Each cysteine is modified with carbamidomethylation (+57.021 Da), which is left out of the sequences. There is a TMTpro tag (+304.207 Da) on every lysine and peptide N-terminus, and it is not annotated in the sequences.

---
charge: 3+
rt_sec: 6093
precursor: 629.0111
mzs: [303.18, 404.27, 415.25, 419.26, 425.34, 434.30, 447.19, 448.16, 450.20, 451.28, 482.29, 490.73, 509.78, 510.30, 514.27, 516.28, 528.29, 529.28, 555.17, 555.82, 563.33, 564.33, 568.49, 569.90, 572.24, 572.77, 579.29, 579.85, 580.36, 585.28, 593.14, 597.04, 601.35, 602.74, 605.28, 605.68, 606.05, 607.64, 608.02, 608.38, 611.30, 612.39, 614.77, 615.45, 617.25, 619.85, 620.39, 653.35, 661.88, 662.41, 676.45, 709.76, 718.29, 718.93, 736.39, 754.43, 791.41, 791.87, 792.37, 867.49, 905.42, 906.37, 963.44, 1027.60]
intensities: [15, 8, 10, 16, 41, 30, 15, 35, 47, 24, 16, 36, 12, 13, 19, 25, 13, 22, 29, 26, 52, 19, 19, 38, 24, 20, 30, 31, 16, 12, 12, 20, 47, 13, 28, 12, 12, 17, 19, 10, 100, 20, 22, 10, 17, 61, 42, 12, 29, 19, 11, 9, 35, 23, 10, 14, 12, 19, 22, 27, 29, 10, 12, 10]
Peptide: FGASSLLNDLLM(ox)QR (prob. 99%)
Modified residues: oxidation on M12
Chemical formula: C76[13C]7H138N20[15N]2O25S
Calculated mass: 1884.0100 Da
Matched intensity: 27%
Bond coverage: 8 of 13
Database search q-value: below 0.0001
Stretches of unproven order: F1-S5, Q13-R14
Matched peaks:
* 563.33 = y4
* 450.20 = y3
* 490.73 = b7++
* 718.29 = b11++
* 661.88 = b10++
* 905.42 = y7
* 605.28 = b9++
* 867.49 = b6
* 564.33 = y4 M+1
* 791.87 = b12++
* 303.18 = y2
* 754.43 = b5
* 791.41 = y6
* 509.78 = y8++
* 676.45 = y5
* 906.37 = y7 M+1
* 736.39 = b5-H2O

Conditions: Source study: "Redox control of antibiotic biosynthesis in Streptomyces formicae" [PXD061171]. Sample species: Streptomyces formicae. Conditions of this sample: material: whole-cell biomass; medium: SFM agar; time: 5 days growth. The enzyme used for digestion was trypsin. Spectra from Orbitrap Eclipse, fragmentation method CID. Low-resolution MS/MS; allow 0.5 m/z on fragment masses.